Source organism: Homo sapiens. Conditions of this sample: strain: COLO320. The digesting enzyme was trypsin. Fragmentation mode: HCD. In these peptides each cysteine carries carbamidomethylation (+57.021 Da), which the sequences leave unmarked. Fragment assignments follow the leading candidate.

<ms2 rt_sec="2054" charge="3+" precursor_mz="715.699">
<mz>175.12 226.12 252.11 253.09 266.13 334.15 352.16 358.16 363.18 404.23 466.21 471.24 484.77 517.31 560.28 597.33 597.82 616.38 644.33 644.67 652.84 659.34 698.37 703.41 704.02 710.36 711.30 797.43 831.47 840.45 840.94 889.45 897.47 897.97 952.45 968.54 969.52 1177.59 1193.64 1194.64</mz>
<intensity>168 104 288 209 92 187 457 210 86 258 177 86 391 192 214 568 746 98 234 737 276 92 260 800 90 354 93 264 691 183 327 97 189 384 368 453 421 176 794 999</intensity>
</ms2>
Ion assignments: 175.12 = y1 +R | 404.23 = y3 +TQ | 517.31 = y4 +I | 616.38 = y5 +V | 703.41 = y6 +S | 831.47 = y7 +Q | 968.54 = y8 +H | 484.77 = y8++ | 1193.64 = y10 +PQ | 597.33 = y10++ | 840.45 = y15++ | 897.47 = y16++ +N | 644.33 = y17+++ +H | 352.16 = b3 +VDH | 466.21 = b4 +N | 711.30 = b7 +SAS | 952.45 = b9 +LQ | 652.84 = y11-NH3++ | 334.15 = b3-H2O | 226.12 = internal-QP | 252.11 = internal-HN | 253.09 = internal-DH | 266.13 = internal-QH | 363.18 = internal-PQH | 597.82 = y10++ isotope | 897.97 = y16++ isotope | 1194.64 = y10 isotope
Best candidate: VDHNSASLQPQHQSVITQR
Match probability: 0.99
Next best: none close
Modifications: none
Chemical formula: C89H145N31O31
Calculated monoisotopic mass: 2144.0723 Da
Cleavages seen: 12 of 18
Protein: Zinc finger protein 608 (ZNF608, Q9ULD9)
Residues: 1052-1070
Protein's organism: Homo sapiens